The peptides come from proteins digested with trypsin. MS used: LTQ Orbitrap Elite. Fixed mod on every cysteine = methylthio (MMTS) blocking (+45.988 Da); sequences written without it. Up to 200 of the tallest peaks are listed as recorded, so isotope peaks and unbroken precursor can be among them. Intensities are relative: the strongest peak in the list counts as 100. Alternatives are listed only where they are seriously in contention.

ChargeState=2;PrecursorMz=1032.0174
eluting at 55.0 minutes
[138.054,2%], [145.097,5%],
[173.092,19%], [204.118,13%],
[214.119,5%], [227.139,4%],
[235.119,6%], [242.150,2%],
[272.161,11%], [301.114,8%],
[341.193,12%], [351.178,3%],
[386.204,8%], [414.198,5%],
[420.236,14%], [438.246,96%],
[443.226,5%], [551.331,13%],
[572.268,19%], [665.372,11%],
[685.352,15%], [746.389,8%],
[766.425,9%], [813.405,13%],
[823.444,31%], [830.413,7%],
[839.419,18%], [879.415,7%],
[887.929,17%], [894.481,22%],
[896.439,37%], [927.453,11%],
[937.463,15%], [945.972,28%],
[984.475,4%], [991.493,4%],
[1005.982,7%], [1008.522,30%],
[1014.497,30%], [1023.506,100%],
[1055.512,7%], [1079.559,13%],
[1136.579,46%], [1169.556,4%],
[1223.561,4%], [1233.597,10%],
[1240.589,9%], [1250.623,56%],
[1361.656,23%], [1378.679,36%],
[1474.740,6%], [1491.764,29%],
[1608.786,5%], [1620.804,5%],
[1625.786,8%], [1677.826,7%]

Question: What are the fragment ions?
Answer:
341.193  y3
438.246  y4
551.331  y5
665.372  y6
766.425  y7
823.444  y8
894.481  y9
1008.522  y10
1079.559  y11
1136.579  y12
1250.623  y13
1378.679  y14
1491.764  y15
746.389  y15^2
1620.804  y16
1677.826  y17
839.419  y17^2
896.439  y18^2
945.972  y19^2
173.092  b2
272.161  b3
386.204  b4
443.226  b5
572.268  b6
685.352  b7
813.405  b8
927.453  b9
984.475  b10
1055.512  b11
1169.556  b12
1240.589  b13
1625.786  b17
420.236  y4-H2O
991.493  y10-NH3
1233.597  y13-NH3
1361.656  y14-NH3
1474.740  y15-NH3
830.413  y17-H2O^2
887.929  y18-NH3^2
937.463  y19-NH3^2
1223.561  b13-NH3
145.097  a2
1023.506  p-NH3^2
214.119  int. VN
235.119  int. PH
242.150  int. LQ
301.114  int. NGQ[Deamidated]
414.198  int. NGQ[Deamidated]L

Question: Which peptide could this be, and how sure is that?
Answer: TAVNGQ[Deamidated]LQNGANAGTNLPHGK
Confidence: confident

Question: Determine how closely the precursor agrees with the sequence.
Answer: Theory gives m/z 1032.0169; the error is then +0.5 ppm.

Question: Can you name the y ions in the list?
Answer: y3, y4, y5, y6, y7, y8, y9, y10, y11, y12, y13, y14, y15, y16, y17, y18 and y19.